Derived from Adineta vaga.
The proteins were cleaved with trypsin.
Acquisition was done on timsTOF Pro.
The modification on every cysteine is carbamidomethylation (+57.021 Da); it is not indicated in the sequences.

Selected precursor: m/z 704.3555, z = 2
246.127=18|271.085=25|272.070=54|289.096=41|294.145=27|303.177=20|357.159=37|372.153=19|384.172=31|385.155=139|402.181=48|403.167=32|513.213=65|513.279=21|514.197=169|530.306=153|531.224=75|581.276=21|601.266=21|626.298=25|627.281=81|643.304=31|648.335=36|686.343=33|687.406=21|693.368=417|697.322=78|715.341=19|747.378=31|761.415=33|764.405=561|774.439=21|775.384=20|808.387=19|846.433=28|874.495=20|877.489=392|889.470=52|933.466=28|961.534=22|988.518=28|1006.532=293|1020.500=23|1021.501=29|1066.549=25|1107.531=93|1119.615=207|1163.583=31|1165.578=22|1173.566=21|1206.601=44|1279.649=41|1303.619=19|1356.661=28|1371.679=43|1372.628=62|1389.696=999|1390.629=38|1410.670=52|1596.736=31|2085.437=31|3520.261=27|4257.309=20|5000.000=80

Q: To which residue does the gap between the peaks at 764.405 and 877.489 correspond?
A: They sit 113.084 apart, and that matches leucine or isoleucine (L/I) (residue mass 113.084).

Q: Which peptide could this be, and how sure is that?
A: QCLELAYNLQR (confident, 99%)

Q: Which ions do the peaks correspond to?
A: 271.085 -> b2-H2O; 272.070 -> b2-NH3; 289.096 -> b2; 303.177 -> y2; 384.172 -> b3-H2O; 385.155 -> b3-NH3; 402.181 -> b3; 403.167 -> internal CLE; 513.213 -> b4-H2O; 513.279 -> y4-NH3; 514.197 -> b4-NH3; 530.306 -> y4; 531.224 -> b4; 626.298 -> b5-H2O; 627.281 -> b5-NH3; 693.368 -> y5; 715.341 -> b6; 747.378 -> y6-NH3; 764.405 -> y6; 877.489 -> y7; 988.518 -> y8-H2O; 1006.532 -> y8; 1119.615 -> y9; 1279.649 -> y10

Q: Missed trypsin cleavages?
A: No, none.

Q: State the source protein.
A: Spectrin beta chain (EDS130_LOCUS7633, A0A813WL55, Adineta ricciae), residues 548 to 558 (not unique: other genes encoding it, 22).